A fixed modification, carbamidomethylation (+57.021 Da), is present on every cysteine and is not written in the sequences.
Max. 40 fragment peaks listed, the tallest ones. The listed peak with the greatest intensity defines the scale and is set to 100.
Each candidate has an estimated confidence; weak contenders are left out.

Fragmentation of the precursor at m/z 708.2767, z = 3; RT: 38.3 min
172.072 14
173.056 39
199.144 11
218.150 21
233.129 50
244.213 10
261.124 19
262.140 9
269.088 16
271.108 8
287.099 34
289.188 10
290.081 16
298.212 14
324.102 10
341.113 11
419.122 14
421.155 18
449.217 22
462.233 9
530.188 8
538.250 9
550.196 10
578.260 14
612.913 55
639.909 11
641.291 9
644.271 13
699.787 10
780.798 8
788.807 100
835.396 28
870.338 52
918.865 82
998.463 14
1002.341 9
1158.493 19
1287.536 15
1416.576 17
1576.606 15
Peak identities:
218.150 → y2
289.188 → y3
449.217 → y4
578.260 → y5
835.396 → y7
998.463 → y8
1158.493 → y9
1287.536 → y10
644.271 → y10(2+)
1416.576 → y11
1576.606 → y12
788.807 → y12(2+)
870.338 → y13(2+)
918.865 → y14(2+)
612.913 → y14(3+)
173.056 → b2
287.099 → b3
699.787 → y11-18(2+)
269.088 → b3-18
530.188 → b5-17
172.072 → int(GN)
233.129 → int(PY-28)
261.124 → int(PY)
290.081 → int(CE)
324.102 → int(YC)
419.122 → int(CEE)
421.155 → int(PYC)
550.196 → int(PYCE)
Sequences that fit:
1. DGNPYCEECYKEECAAK (prob. 99%)
Elemental formula: C86H127N23O34S3; Explained intensity: 86%; Bond coverage: 13 of 16; Precursor neutral mass: 2121.808 Da; Residues the ladder does not order: D1-G2, K11-E12, A16-K17

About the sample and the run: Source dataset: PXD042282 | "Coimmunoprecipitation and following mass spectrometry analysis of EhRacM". Sample from Entamoeba histolytica HM-1:IMSS. The digestion used trypsin. Instrument of acquisition: Orbitrap Fusion Lumos.